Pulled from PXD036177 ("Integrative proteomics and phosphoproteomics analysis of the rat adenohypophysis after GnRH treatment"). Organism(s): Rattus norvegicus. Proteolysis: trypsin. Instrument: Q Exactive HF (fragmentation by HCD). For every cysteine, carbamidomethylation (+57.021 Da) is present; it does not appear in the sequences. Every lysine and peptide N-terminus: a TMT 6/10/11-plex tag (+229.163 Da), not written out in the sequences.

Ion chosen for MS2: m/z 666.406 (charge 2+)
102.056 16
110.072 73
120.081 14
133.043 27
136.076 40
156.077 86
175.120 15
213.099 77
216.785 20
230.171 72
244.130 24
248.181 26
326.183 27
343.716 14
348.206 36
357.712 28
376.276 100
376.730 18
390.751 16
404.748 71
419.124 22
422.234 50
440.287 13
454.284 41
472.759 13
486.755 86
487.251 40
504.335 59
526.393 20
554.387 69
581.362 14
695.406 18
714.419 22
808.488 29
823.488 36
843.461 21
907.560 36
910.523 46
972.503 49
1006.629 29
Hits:
- THINIVVIGH (confidence 99%)
Mods: only the fixed ones; Elemental formula: C58[13C]4H103N16[15N]O15; Share of listed intensity explained: 39%; Measured neutral mass: 1330.797 Da
Fragment assignments: 156.077 = y1, 213.099 = y2, 110.072 = immonium H, 230.171 = tag ion, 404.748 = b5²⁺, 454.284 = b6²⁺, 907.560 = b6, 1006.629 = b7, 808.488 = b5, 326.183 = y3, 695.406 = b4, 581.362 = b3, 440.287 = a2